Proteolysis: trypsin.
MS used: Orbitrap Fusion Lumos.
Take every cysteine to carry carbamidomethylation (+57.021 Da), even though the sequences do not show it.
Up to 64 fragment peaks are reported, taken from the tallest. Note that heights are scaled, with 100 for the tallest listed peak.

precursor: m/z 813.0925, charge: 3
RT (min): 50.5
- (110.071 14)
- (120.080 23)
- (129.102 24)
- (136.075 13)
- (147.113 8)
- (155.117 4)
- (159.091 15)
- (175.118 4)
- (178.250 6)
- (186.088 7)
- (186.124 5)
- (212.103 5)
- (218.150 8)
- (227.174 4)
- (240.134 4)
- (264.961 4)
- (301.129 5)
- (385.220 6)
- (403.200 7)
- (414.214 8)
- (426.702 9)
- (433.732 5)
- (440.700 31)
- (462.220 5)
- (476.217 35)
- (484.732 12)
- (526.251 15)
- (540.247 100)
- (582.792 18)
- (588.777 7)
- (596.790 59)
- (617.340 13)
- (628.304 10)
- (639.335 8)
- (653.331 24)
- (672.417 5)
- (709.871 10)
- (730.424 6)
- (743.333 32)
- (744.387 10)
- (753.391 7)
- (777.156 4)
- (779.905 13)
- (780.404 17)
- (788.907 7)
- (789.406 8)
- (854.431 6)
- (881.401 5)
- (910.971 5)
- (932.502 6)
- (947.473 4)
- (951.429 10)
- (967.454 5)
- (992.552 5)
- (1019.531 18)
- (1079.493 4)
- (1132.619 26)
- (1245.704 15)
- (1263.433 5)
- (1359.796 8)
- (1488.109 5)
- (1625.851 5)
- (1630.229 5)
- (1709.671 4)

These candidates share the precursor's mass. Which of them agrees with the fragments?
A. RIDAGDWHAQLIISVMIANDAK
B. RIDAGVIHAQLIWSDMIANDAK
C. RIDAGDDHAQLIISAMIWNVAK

RIDAGDDHAQLIISAMIWNVAK, choice C.

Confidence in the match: 99%
Peak labels: 110.071 -> H immonium; 129.102 -> y1-H2O; 147.113 -> y1; 159.091 -> W immonium; 218.150 -> y2; 227.174 -> int LI; 301.129 -> int WN; 385.220 -> b3; 403.200 -> int ISAM; 414.214 -> int IWN; 440.700 -> b8(2+); 476.217 -> b9(2+); 540.247 -> b10(2+); 596.790 -> b11(2+); 617.340 -> y5; 628.304 -> b6; 653.331 -> b12(2+); 709.871 -> b13(2+); 730.424 -> y6; 743.333 -> b7; 744.387 -> b14-H2O(2+); 753.391 -> b14(2+); 779.905 -> b15-H2O(2+); 780.404 -> b15-H2O(2+) isotope; 788.907 -> b15(2+); 789.406 -> b15(2+) isotope; 854.431 -> b16(2+); 910.971 -> b17(2+); 932.502 -> y8; 951.429 -> b9; 1019.531 -> y9; 1079.493 -> b10; 1132.619 -> y10; 1245.704 -> y11